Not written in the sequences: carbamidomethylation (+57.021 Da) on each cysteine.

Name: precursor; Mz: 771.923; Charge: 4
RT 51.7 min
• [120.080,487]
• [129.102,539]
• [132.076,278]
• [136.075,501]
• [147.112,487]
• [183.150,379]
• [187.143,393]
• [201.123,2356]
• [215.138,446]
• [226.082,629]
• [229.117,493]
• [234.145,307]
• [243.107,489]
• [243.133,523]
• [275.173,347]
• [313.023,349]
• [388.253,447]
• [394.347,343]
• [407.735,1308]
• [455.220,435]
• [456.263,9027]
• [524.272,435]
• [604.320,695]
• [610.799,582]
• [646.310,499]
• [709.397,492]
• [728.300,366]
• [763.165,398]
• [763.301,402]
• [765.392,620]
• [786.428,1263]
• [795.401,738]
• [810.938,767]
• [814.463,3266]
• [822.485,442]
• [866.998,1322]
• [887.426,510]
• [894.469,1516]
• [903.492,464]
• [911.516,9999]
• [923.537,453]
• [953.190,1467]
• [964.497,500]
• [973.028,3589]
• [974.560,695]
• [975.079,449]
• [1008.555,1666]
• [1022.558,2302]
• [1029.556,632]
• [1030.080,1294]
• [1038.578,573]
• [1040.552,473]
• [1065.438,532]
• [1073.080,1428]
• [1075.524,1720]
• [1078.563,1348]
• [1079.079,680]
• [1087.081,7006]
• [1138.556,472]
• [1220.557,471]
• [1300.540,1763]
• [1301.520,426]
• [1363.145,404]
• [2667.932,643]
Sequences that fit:
1. DLPRPSEVNETILRPLNVEPPLTDLQK selected as M+1, probability 90%
Mods: none
Elemental formula: C136H227N37O44
Protein match: Cell division cycle 5-like protein (CDC5L, Q99459)
Residues: 544-570
Measured neutral mass: 3083.663 Da (M+1 peak)
Order not fixed by the main ion series: D1-L2, P3-E7, E10-T11, L13-R14, P15-N17, P21-L22, T23-D24
Marked peaks: 129.102: y1-H2O+, 147.112: y1+, 187.143: int TI-CO, 201.123: a2+, 215.138: int TI, 229.117: b2+, 275.173: y2+, 388.253: y3+, 407.735: y7++, 456.263: y8++, 524.272: int PPLTD, 604.320: y5+, 610.799: b11-H2O++, 795.401: b7+, 810.938: b14++, 814.463: y7+, 866.998: y15++, 894.469: b8+, 911.516: y8+, 923.537: y16++, 964.497: b17-NH3++, 973.028: b17++, 1022.558: b18++, 1030.080: y18-NH3++, 1038.578: y18++, 1040.552: y9+, 1078.563: b19-NH3++, 1087.081: b19++

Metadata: Sample source (organism): Homo sapiens. enzyme=trypsin. These are HCD spectra.